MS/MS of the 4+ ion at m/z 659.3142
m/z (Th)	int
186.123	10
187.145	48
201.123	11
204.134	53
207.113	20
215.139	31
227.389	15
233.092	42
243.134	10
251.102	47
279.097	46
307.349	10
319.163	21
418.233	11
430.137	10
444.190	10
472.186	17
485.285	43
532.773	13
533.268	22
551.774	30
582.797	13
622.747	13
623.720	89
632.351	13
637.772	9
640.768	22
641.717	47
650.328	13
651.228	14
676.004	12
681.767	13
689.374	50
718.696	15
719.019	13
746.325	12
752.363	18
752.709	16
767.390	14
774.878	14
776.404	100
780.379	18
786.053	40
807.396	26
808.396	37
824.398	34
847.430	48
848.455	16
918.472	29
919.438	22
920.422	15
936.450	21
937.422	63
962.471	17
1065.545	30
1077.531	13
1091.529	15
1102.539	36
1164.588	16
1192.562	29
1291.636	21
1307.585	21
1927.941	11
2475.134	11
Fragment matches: 186.123 -> y2-H2O, 204.134 -> y2, 251.102 -> a2, 279.097 -> b2, 319.163 -> y3, 418.233 -> y4, 533.268 -> y10 2+, 582.797 -> y11 2+, 676.004 -> y19 3+, 718.696 -> y20 3+, 752.363 -> y21 3+, 767.390 -> y15-NH3 2+, 786.053 -> y22 3+, 808.396 -> y8, 824.398 -> y23 3+, 937.422 -> y9, 1077.531 -> y20 2+, 1164.588 -> y11
Proposed peptides:
1) YDTTQGRFDGTVEVKEGGFEVN[+0.9840]GK, probability 0.99
Elemental formula: C114H172N30O42
Precursor mass error: +1.2 ppm
Bonds covered: 12 of 23
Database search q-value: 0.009
Protein match: Glyceraldehyde-3-phosphate dehydrogenase (gap, A0A0H2ZNS0)
Position in protein: 47-70
Stretches of unproven order: G6-E13, G17-E20, G23-K24

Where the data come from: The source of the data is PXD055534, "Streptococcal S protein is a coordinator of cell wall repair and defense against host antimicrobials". Taxon: Streptococcus pneumoniae D39. Proteins were digested with trypsin. Instrument | Orbitrap Exploris 480.